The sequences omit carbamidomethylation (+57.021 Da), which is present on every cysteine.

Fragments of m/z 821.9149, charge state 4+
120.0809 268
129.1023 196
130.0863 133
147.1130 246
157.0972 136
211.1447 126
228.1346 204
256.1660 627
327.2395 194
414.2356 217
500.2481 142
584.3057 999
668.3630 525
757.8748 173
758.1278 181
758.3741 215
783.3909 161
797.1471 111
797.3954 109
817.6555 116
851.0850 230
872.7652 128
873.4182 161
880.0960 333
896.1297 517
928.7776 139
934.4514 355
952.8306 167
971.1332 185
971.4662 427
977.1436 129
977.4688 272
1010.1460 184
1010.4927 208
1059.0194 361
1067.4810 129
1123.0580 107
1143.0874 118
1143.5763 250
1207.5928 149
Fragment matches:
147.1130 y1 +K
668.3630 y6
783.3909 y7 +N(deam)
584.3057 y10++ +ERV
1143.0874 y20++
1207.5928 y21++ +E
851.0850 y22+++ +H
880.0960 y23+++ +S
934.4514 y24+++ +Y
977.1436 y25+++ +Q
757.8748 y26++++ +V
157.0972 b2 +VG
256.1660 b3 +V
500.2481 b9++
1059.0194 b19++
872.7652 b23+++
130.0863 y1-NH3
129.1023 a2
228.1346 VQ internal
120.0809 F immonium
758.1278 y26++++ M+1
758.3741 y26++++ M+2
Possible peptides: {"VGVVQYSHEGTFEAIRLDDERVN(deam)SLSSFK selected as M+1": "90%"}
Elemental formula: C144H223N39O49; Explained intensity: 62%; Backbone bonds with an ion: 12 of 28; Neutral mass: 3283.630 Da (M+1 peak)

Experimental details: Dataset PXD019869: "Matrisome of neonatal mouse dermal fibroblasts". The sample under study is from Mus musculus. Sample details: material: extracellular matrix deposited by neonatal dermal fibroblasts; genotype: wild type; extract: decellularized matrix, urea solubilized, deglycosylated, Lys-C/trypsin digest. Proteins were proteolysed with trypsin. Measured on LTQ Orbitrap Velos.